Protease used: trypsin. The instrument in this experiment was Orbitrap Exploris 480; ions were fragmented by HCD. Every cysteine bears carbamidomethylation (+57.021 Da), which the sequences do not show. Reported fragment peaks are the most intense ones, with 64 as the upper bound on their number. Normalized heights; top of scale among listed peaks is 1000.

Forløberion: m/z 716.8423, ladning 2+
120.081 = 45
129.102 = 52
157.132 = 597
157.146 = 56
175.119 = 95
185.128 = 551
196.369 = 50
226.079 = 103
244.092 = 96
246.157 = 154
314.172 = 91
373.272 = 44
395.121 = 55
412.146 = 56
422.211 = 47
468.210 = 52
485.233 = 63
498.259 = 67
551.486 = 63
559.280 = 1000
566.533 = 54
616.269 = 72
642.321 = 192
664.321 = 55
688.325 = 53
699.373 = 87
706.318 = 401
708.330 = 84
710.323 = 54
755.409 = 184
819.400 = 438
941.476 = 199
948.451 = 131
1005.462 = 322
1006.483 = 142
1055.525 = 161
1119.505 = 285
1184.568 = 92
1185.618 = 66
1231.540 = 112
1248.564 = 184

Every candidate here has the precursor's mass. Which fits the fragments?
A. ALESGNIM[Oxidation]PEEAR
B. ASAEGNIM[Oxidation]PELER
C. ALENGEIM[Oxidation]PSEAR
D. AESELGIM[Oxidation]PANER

C, ALENGEIM[Oxidation]PSEAR.

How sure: 0.99
Matched peaks: 175.12 y1, 246.16 y2, 559.28 y5, 706.32 y6, 819.40 y7, 948.45 y8, 1005.46 y9, 1119.51 y10, 1248.56 y11, 185.13 b2, 314.17 b3, 485.23 b5, 642.32 y6-CH4SO, 1231.54 y11-NH3, 616.27 y11-NH3^2, 468.21 b5-NH3, 710.32 b7-NH3, 157.13 a2, 708.33 precursor-NH3^2, 244.09 int EN